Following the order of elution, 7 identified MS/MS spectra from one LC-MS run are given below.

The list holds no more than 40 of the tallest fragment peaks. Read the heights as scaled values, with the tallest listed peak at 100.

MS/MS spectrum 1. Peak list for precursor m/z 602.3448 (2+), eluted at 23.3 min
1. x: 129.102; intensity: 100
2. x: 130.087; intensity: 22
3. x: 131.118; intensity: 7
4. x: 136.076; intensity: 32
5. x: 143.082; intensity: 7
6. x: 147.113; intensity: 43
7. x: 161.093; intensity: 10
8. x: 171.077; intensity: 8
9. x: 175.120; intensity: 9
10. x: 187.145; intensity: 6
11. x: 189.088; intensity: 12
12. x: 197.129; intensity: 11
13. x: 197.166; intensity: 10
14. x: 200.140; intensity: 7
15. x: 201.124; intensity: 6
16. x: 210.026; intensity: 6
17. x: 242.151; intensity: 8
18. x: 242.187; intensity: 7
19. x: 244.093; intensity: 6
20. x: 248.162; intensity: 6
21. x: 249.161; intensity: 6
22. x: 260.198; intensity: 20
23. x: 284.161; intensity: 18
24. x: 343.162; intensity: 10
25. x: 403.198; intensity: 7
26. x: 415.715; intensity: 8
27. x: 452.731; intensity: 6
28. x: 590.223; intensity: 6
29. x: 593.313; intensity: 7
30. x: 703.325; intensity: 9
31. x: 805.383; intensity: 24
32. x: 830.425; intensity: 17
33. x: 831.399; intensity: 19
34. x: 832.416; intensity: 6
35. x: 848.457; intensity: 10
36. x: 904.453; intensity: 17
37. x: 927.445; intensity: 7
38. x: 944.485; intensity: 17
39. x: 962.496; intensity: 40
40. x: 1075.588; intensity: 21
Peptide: KINSMEQIIK
Chance of being right: 99%
PTMs: none
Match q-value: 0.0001
Precursor neutral mass: 1202.675 Da
Fragment matches: 129.102 [y1-18], 147.113 [y1], 962.496 [y8], 130.087 [y1-17], 1075.588 [y9], 260.198 [y2], 831.399 [b7], 944.485 [b8], 848.457 [y7], 242.187 [b2]

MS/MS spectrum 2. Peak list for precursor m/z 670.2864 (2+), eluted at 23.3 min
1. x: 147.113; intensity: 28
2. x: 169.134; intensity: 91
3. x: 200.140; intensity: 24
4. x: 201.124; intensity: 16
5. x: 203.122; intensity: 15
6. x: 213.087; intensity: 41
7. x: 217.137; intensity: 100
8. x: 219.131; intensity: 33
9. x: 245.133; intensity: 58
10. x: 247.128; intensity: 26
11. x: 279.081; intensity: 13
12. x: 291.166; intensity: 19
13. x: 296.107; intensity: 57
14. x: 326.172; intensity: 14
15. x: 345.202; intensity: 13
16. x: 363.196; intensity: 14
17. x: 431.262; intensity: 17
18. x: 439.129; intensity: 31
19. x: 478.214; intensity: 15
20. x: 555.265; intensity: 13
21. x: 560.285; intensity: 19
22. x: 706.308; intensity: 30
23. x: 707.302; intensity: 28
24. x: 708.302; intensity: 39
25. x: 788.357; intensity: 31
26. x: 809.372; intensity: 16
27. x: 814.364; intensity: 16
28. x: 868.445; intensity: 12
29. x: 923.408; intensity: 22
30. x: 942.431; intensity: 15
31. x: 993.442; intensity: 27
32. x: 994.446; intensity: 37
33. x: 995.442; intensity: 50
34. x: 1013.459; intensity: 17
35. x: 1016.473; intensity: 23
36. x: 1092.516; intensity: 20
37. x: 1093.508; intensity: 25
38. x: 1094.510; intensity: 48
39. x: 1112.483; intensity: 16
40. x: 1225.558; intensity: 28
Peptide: C(+57.02)YDIGNYYSGK
Chance of being right: 99%
PTMs: carbamidomethylation on C1
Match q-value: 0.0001
Precursor neutral mass: 1338.558 Da
Fragment matches: 296.107 [a2], 788.357 [y7], 439.129 [b3], 147.113 [y1], 1016.473 [y9], 291.166 [y3]

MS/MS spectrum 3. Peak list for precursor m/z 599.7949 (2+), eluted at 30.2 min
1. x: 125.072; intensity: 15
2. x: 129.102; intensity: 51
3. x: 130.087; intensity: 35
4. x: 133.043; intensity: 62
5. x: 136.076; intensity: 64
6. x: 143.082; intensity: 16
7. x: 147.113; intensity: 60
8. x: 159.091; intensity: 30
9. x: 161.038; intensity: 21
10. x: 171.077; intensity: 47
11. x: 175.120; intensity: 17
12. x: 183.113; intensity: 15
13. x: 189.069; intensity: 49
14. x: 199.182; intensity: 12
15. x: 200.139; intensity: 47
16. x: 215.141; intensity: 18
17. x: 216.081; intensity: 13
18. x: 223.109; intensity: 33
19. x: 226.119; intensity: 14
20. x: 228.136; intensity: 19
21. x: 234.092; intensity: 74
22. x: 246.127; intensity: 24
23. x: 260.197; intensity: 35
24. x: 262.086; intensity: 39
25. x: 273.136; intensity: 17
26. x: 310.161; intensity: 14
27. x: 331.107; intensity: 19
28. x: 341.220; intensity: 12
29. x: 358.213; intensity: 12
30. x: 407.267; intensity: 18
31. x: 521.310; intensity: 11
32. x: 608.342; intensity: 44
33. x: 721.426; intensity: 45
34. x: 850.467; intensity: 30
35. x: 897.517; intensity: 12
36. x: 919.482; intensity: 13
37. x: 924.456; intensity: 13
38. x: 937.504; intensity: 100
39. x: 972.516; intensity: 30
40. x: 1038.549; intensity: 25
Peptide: C(+57.02)TSELSNFLK
Chance of being right: 99%
PTMs: carbamidomethylation on C1
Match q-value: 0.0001
Precursor neutral mass: 1197.575 Da
Fragment matches: 937.504 [y8], 234.092 [a2], 133.043 [a1], 147.113 [y1], 129.102 [y1-18], 721.426 [y6], 608.342 [y5], 262.086 [b2], 130.087 [y1-17], 260.197 [y2], 850.467 [y7], 1038.549 [y9], 331.107 [b3-18], 407.267 [y3], 919.482 [y8-18], 521.310 [y4]

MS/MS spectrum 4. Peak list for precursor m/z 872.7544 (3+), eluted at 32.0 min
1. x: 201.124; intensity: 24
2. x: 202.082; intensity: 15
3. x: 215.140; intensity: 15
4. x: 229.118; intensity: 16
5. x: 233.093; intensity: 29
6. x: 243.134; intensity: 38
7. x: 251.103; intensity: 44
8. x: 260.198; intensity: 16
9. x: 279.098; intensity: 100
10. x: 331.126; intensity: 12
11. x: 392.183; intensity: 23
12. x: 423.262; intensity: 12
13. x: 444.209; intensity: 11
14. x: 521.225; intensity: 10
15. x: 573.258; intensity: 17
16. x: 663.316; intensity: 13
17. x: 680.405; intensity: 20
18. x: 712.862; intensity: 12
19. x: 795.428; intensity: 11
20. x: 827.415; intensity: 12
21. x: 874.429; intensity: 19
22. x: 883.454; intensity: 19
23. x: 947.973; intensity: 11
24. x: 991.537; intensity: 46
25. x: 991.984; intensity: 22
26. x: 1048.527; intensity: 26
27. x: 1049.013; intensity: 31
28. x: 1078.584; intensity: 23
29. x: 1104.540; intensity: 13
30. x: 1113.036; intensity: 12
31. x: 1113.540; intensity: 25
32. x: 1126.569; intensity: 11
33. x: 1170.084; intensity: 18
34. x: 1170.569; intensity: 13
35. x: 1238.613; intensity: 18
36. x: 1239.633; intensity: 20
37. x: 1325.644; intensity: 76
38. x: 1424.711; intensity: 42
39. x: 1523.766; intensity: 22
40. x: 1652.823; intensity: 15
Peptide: YDLENSELEVVSC(+57.02)SPVDKEYIK
Chance of being right: 99%
PTMs: carbamidomethylation on C13
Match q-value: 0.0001
Precursor neutral mass: 2615.241 Da
Fragment matches: 279.098 [b2], 1325.644 [y11], 991.537 [y8], 251.103 [a2], 1424.711 [y12], 243.134 [internal LE], 1048.527 [y18^2], 1113.540 [y19^2 iso1], 201.124 [internal DL-28], 392.183 [b3], 1078.584 [y9], 1523.766 [y13], 680.405 [y5], 883.454 [y15^2], 1238.613 [y10], 229.118 [internal DL], 260.198 [y2], 215.140 [internal LE-28], 1652.823 [y14], 202.082 [internal NS], 712.862 [y12^2], 423.262 [y3], 331.126 [internal ENS], 1113.036 [y19^2], 795.428 [y6], 947.973 [y16^2], 444.209 [internal LENS], 521.225 [b4]

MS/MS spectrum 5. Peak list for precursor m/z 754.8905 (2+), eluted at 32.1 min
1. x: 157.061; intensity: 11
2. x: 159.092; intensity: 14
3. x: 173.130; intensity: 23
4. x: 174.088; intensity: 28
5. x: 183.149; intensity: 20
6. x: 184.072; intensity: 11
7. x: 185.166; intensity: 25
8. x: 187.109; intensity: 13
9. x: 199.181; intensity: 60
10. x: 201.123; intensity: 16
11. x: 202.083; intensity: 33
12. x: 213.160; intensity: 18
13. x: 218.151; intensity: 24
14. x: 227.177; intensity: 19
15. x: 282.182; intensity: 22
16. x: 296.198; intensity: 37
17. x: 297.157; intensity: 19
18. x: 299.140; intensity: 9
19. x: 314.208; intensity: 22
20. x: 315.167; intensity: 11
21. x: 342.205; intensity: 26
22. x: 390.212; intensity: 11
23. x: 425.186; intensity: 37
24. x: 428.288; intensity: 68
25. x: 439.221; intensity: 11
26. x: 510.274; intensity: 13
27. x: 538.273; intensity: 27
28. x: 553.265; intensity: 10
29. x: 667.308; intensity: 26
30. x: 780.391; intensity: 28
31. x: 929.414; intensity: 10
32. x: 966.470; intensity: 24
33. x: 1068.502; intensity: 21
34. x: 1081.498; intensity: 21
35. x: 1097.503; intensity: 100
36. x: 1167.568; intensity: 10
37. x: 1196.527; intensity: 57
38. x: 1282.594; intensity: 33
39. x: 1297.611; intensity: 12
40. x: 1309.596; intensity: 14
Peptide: LIDVC(+57.02)ENEYLLK
Chance of being right: 90%
PTMs: carbamidomethylation on C5
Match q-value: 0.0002
Precursor neutral mass: 1507.766 Da
Fragment matches: 199.181 [a2], 1282.594 [y10], 342.205 [b3], 314.208 [a3], 1068.502 [y8], 227.177 [b2], 390.212 [y6^2], 1167.568 [y9]
Further peaks fit a co-eluting peptide: NSIDDWLNNYEK [z=2] - 202.083 [b2], 315.167 [b3], 439.221 [y3], 667.308 [y5], 780.391 [y6], 966.470 [y7], 1081.498 [y8], 1196.527 [y9], 1309.596 [y10]

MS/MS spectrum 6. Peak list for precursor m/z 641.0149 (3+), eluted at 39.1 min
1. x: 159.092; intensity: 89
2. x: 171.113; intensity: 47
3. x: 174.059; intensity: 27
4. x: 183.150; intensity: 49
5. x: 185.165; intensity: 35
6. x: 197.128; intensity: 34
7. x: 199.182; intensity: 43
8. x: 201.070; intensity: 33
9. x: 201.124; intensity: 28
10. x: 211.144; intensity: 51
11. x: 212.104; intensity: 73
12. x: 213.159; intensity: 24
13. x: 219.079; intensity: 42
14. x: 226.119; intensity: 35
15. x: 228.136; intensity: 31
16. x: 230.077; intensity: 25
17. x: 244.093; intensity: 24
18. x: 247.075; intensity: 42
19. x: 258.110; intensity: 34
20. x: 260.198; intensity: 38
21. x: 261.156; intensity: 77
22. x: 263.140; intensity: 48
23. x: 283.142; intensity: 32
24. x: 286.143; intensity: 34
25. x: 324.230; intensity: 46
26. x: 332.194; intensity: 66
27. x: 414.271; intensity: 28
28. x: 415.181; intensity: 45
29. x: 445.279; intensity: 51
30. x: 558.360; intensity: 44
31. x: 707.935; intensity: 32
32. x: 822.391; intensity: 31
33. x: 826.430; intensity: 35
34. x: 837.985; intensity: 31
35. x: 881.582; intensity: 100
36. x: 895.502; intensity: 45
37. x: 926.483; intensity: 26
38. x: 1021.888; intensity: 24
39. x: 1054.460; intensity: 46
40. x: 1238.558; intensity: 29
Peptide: MDNEQFFKPIIILANK
Chance of being right: 90%
PTMs: none
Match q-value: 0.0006
Precursor neutral mass: 1920.023 Da
Fragment matches: 881.582 [y8], 261.156 [y2], 332.194 [y3], 445.279 [y4], 324.230 [internal PII], 895.502 [y15^2], 558.360 [y5], 219.079 [a2], 247.075 [b2], 837.985 [y14^2]

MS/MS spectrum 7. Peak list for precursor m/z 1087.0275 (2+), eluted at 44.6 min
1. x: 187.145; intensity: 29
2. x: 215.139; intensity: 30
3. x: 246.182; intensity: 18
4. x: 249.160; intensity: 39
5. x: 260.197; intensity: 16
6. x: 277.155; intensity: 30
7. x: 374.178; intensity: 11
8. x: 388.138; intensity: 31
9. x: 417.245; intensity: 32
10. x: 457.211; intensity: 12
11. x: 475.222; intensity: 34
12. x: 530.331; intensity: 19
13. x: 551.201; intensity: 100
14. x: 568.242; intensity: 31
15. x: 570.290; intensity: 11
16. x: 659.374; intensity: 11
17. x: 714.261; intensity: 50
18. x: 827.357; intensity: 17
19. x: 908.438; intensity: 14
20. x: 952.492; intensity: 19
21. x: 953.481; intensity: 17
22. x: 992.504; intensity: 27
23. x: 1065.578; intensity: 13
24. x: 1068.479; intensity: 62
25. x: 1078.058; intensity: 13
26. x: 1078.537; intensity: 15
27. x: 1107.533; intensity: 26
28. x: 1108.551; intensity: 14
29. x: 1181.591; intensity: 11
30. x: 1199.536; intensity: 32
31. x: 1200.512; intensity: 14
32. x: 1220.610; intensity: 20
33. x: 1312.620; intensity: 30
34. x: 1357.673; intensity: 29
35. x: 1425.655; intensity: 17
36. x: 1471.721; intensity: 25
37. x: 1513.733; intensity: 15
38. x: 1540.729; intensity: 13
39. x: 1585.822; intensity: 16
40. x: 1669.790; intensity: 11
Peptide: YLLDGADLLMC(+57.02)NLISSC(+57.02)SK
Chance of being right: 90%
PTMs: carbamidomethylation on C11 and carbamidomethylation on C17
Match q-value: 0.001
Precursor neutral mass: 2172.040 Da
Fragment matches: 1068.479 [y9], 249.160 [a2], 1199.536 [y10], 568.242 [y5], 1312.620 [y11], 277.155 [b2], 908.438 [y8], 1540.729 [y13]

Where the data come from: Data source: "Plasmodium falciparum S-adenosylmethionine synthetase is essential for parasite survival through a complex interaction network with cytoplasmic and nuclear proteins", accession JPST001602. Conditions of this sample: organism: Plasmodium falciparum; strain: NF54; extract: streptavidin pull-down of biotinylated proteins; method: nanoLC-MS/MS Orbitrap Exploris 480 DDA positive mode. Peptides were generated by digestion with trypsin. Fragmentation was done with HCD.